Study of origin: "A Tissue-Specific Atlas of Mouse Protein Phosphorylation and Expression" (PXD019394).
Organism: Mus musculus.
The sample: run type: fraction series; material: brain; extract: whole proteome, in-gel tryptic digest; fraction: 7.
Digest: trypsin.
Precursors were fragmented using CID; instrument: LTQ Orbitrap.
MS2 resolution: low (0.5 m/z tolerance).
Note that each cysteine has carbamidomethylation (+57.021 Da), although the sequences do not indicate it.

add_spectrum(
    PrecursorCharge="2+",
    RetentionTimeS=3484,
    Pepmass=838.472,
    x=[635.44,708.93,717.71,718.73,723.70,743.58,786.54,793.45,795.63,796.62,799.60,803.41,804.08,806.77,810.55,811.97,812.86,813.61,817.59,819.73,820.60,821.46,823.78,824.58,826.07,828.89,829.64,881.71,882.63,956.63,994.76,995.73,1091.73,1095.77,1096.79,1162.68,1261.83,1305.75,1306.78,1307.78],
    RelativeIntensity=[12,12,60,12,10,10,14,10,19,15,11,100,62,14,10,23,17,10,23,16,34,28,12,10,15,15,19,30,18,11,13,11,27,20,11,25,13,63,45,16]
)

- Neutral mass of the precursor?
  1674.929 Da, i.e. (m/z − 1.00728) × 2.

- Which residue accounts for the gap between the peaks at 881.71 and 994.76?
  Between the peaks lies a gap of 113.05, matching leucine or isoleucine (L/I), for which the residue mass is 113.08.

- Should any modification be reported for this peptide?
  No modification to report.

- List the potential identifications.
    LEKPLTIGTFSLNSR (99%)

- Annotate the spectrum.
  723.70 y6 | 881.71 y8 +GT | 994.76 y9 +I | 1095.77 y10 +T | 1305.75 y12 +PL | 717.71 y13^2 +K | 795.63 b7 | 829.64 p-H2O^2 | 882.63 y8 M+1 | 1096.79 y10 M+1 | 1306.78 y12 M+1

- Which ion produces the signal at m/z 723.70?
  m/z 723.70 corresponds to y6, i.e. the last 6 residues (FSLNSR), charge 1+.

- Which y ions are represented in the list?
  y6, y8, y9, y10, y12 and y13.